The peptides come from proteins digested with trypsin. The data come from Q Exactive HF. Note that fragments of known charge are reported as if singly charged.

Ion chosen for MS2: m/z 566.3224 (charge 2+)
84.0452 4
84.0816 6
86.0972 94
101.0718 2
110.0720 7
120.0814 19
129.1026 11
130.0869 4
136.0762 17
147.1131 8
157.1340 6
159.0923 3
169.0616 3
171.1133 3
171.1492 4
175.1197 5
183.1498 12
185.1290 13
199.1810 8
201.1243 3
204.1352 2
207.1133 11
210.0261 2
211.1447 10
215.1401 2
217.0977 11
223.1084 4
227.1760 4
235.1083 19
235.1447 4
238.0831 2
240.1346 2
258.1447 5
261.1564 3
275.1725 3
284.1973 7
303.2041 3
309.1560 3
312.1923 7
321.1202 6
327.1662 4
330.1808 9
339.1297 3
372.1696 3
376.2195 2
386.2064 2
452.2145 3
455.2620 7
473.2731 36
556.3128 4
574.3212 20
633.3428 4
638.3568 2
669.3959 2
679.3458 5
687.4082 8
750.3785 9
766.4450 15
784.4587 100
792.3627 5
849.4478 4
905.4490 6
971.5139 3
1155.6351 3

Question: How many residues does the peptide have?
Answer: The peptide is 10 residues long.

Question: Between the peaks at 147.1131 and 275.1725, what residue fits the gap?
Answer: Taking the difference yields 128.0594, in agreement with glutamine (Q), residue mass 128.0586.

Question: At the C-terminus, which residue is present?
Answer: K, lysine.

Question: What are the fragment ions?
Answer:
Q-17 immonium: 84.0452
K-17 immonium: 84.0816
L/I immonium: 86.0972
Q immonium: 101.0718
F immonium: 120.0814
y1-18: 129.1026
y1-17: 130.0869
y1: 147.1131
internal-IP-28: 183.1498
internal-SI: 201.1243
a2: 207.1133
internal-IP: 211.1447
internal-LT: 215.1401
b2-18: 217.0977
b2: 235.1083
y2-17: 258.1447
y2: 275.1725
internal-PTQ-18: 309.1560
internal-PLT: 312.1923
internal-PTQ: 327.1662
b3-18: 330.1808
y3: 376.2195
y4-18: 455.2620
y4: 473.2731
y5-18: 556.3128
y5: 574.3212
internal-PLTPTQ: 638.3568
y6-18: 669.3959
y6: 687.4082
y7-18: 766.4450
y7: 784.4587

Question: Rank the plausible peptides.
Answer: FSIPLTPTQK (firm, 99%)

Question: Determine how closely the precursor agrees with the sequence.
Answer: Against the calculated m/z of 566.3241, the error is -2.9 ppm.

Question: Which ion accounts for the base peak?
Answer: m/z 784.4587 corresponds to y7, i.e. the last 7 residues (PLTPTQK), charge 1+.